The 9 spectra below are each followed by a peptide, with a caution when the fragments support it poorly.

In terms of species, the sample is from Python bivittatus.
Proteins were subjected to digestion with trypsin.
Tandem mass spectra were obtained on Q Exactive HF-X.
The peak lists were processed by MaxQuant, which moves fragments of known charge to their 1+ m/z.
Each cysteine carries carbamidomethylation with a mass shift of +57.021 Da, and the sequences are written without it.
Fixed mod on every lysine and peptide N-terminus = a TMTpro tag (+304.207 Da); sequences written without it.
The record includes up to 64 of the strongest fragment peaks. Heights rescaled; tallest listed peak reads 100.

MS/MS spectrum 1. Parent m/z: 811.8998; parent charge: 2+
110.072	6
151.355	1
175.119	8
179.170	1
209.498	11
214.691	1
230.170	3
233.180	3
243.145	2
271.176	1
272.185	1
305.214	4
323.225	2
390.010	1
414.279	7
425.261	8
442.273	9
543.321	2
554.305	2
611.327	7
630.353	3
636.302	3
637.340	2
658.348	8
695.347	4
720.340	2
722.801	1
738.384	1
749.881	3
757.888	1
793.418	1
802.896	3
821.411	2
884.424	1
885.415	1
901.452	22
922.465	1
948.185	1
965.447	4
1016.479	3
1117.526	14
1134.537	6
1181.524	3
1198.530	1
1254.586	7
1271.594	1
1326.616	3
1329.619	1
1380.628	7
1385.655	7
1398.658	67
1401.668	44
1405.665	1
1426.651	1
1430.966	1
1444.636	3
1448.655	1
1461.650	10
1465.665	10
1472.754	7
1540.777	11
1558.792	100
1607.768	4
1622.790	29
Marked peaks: 110.07 -> imm(H); 175.12 -> y1; 271.18 -> y2-NH3; 305.21 -> tag ion; 414.28 -> a1; 425.26 -> y3; 442.27 -> b1; 543.32 -> b2; 554.31 -> y4; 630.35 -> a3; 637.34 -> y5-CH4SO; 658.35 -> b3; 738.38 -> y6-CH4SO; 793.42 -> a4; 802.90 -> parent-H2O++; 821.41 -> b4; 901.45 -> y7-CH4SO; 922.47 -> b5; 965.45 -> y7; 1016.48 -> y8-CH4SO; 1117.53 -> y9-CH4SO; 1134.54 -> b7-CH4SO; 1181.52 -> y9; 1198.53 -> b7; 1271.59 -> b8-CH4SO; 1622.79 -> parent
Likeliest peptide: HTN[Deamidated]YTM[Oxidation]EHIR
Probability: 90%

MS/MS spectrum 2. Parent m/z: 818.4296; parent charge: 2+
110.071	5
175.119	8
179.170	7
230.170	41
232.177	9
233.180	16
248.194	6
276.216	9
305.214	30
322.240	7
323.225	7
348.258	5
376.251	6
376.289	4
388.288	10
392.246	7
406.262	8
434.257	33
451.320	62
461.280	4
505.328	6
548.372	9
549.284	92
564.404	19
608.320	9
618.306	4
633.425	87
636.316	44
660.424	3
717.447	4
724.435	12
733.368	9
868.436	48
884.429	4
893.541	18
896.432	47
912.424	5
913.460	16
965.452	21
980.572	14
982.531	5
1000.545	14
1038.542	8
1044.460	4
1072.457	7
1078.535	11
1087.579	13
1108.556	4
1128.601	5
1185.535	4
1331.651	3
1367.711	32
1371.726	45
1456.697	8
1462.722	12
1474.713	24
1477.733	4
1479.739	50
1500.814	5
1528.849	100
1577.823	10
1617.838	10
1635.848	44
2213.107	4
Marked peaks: 305.21 -> tag ion; 406.26 -> a1; 434.26 -> b1; 451.32 -> y1; 549.28 -> b2; 564.40 -> y2; 608.32 -> a3; 618.31 -> b3-H2O; 636.32 -> b3; 724.44 -> y3; 884.43 -> a5; 912.42 -> b5; 1000.55 -> y5; 1044.46 -> a6; 1072.46 -> b6; 1087.58 -> y6; 1185.54 -> b7; 1635.85 -> parent
Likeliest peptide: EDSP[Oxidation]YCIK
Probability: 60%

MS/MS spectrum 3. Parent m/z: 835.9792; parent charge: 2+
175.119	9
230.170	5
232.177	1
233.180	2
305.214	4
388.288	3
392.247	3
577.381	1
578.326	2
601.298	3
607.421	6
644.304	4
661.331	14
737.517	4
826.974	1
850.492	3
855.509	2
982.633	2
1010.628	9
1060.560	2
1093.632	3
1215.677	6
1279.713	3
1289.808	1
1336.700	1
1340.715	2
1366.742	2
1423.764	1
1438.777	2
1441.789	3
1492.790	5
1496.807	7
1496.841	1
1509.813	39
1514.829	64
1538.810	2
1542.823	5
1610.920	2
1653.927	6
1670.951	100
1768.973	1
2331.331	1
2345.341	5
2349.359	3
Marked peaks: 175.12 -> y1; 305.21 -> tag ion; 392.25 -> b1; 578.33 -> b2; 644.30 -> y5-NH3; 661.33 -> y5; 826.97 -> parent-H2O++; 982.63 -> a3; 1010.63 -> b3; 1093.63 -> y6; 1279.71 -> y7; 1496.84 -> b7; 1670.95 -> parent
Likeliest peptide: SWKPPYER
Probability: 50%

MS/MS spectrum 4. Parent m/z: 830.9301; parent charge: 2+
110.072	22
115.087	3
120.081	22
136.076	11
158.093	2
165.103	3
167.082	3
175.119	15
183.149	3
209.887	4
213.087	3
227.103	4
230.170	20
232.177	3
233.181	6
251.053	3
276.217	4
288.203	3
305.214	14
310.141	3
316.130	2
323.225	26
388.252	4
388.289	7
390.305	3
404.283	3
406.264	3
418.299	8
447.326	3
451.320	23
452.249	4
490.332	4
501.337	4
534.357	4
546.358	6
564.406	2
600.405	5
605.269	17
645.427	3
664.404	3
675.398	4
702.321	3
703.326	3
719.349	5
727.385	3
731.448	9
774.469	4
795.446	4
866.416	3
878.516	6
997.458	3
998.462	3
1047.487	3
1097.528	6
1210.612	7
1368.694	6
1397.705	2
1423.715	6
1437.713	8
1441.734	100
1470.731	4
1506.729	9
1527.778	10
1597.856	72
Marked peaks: 120.08 -> imm(F); 158.09 -> y1-NH3; 175.12 -> y1; 305.21 -> tag ion; 452.25 -> b1; 501.34 -> b2-CH4SO; 600.41 -> b3-CH4SO; 605.27 -> y4-NH3; 664.40 -> b3; 702.32 -> y5-NH3; 719.35 -> y5; 731.45 -> b4-CH4SO; 795.45 -> b4; 866.42 -> y6; 878.52 -> b5-CH4SO; 997.46 -> y7; 998.46 -> y7 iso1
Likeliest peptide: M[Oxidation]LVMFPW[Dioxidation]TQR
Probability: 40%

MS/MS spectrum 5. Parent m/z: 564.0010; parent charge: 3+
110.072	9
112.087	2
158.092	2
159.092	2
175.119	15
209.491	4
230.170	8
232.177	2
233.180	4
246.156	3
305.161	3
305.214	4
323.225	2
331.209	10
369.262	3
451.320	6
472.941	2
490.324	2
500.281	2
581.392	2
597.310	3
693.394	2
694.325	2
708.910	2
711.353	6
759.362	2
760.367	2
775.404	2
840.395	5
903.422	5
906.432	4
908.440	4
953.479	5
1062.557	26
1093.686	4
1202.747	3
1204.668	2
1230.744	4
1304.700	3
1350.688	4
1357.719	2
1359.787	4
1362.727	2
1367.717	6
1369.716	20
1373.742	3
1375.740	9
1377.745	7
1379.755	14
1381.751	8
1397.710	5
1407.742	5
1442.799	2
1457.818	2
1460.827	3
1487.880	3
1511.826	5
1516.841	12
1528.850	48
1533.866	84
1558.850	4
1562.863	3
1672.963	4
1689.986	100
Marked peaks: 110.07 -> imm(H); 112.09 -> imm(R-NH3); 158.09 -> y1-NH3; 175.12 -> y1; 305.21 -> tag ion; 331.21 -> y3; 369.26 -> b1++; 490.32 -> b3++; 597.31 -> y5; 694.33 -> y6-NH3; 708.91 -> b7++; 711.35 -> y6; 840.40 -> y7; 953.48 -> y8; 1093.69 -> b4; 1202.75 -> a5; 1230.74 -> b5; 1359.79 -> b6; 1689.99 -> parent
Likeliest peptide: KIENHEGVR
Probability: 90%

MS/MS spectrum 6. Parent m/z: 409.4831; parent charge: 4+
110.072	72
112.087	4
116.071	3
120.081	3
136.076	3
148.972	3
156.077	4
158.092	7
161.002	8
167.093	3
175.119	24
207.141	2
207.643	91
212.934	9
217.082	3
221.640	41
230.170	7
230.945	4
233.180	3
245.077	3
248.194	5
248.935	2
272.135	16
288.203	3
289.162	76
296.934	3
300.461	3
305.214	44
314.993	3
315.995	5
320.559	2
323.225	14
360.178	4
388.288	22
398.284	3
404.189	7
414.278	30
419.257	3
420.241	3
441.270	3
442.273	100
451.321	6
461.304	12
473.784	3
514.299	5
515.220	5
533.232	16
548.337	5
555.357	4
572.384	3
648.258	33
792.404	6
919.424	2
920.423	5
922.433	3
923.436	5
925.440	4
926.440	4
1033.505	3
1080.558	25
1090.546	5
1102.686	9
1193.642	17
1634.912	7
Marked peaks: 110.07 -> imm(H); 112.09 -> imm(R-NH3); 158.09 -> y1-NH3; 175.12 -> y1; 217.08 -> int DE-CO; 221.64 -> b1++; 245.08 -> int DE; 272.14 -> y2-NH3; 289.16 -> y2; 305.21 -> tag ion; 404.19 -> y3; 414.28 -> a1; 442.27 -> b1; 515.22 -> y4-H2O; 533.23 -> y4; 548.34 -> int KD; 555.36 -> b2; 648.26 -> y5; 792.40 -> int KDEN[Deamidated]; 1080.56 -> y6; 1102.69 -> b4; 1193.64 -> y7; 1634.91 -> parent
Likeliest peptide: HLKDEN[Deamidated]NR
Probability: 99%

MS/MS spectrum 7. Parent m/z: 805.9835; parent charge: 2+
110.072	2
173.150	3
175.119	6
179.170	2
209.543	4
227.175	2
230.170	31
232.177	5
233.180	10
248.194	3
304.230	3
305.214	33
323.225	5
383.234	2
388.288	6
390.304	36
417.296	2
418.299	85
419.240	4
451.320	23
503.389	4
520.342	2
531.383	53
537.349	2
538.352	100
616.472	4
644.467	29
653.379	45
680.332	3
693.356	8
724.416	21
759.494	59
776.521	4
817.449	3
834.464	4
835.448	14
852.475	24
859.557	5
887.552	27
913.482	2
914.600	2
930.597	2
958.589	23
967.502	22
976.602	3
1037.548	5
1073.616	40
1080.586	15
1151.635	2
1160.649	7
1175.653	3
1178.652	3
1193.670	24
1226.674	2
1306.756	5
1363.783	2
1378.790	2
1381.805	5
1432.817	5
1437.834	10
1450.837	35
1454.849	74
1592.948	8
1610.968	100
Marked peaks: 227.18 -> int LL; 305.21 -> tag ion; 390.30 -> a1; 418.30 -> b1; 451.32 -> y1; 503.39 -> a2; 520.34 -> y2-H2O; 531.38 -> b2; 538.35 -> y2; 616.47 -> a3; 644.47 -> b3; 653.38 -> y3; 724.42 -> y4; 759.49 -> b4; 834.46 -> y5-H2O; 835.45 -> y5-NH3; 852.48 -> y5; 859.56 -> a5; 887.55 -> b5; 930.60 -> a6; 958.59 -> b6; 967.50 -> y6; 1073.62 -> b7; 1080.59 -> y7; 1160.65 -> b8; 1175.65 -> y8-H2O; 1193.67 -> y8; 1610.97 -> parent
Likeliest peptide: ILLDQAN[Deamidated]SK
Probability: 99%

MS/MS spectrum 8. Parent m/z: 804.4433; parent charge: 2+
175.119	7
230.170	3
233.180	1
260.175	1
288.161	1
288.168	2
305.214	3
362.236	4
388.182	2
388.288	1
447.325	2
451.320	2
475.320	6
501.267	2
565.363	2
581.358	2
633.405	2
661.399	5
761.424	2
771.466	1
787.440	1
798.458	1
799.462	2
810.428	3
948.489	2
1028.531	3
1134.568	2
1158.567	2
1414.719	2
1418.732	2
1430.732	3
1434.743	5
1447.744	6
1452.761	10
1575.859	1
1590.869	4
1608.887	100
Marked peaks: none made
Likeliest peptide: unassigned

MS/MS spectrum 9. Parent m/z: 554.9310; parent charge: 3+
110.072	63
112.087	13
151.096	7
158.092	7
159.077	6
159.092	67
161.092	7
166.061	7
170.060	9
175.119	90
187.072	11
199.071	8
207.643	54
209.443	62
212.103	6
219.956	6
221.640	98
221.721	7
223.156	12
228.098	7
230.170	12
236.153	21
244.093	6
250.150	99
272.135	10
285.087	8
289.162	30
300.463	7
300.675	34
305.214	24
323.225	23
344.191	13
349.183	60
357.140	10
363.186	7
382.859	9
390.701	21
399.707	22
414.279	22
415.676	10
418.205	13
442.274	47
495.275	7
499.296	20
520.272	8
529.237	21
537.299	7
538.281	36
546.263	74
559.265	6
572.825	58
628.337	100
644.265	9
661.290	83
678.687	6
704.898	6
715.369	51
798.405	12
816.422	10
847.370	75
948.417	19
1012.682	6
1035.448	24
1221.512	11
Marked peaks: 110.07 -> imm(H); 112.09 -> imm(R-NH3); 158.09 -> y1-NH3; 159.08 -> int GE-CO; 159.09 -> imm(W); 175.12 -> y1; 187.07 -> int GE; 221.64 -> b1++; 244.09 -> int N[Deamidated]Q; 250.15 -> b2++; 272.14 -> y2-NH3; 289.16 -> y2; 305.21 -> tag ion; 349.18 -> b4-H2O++; 399.71 -> b5-H2O++; 414.28 -> a1; 415.68 -> y6-NH3++; 418.21 -> y3; 442.27 -> b1; 499.30 -> b2; 529.24 -> y4-NH3; 546.26 -> y4; 559.27 -> b7++; 628.34 -> b3; 644.27 -> y5-NH3; 661.29 -> y5; 715.37 -> b4; 798.41 -> b5-H2O; 816.42 -> b5; 847.37 -> y6; 948.42 -> y7; 1035.45 -> y8; 1221.51 -> y10
Likeliest peptide: HGESTWN[Deamidated]QENR
Probability: 99%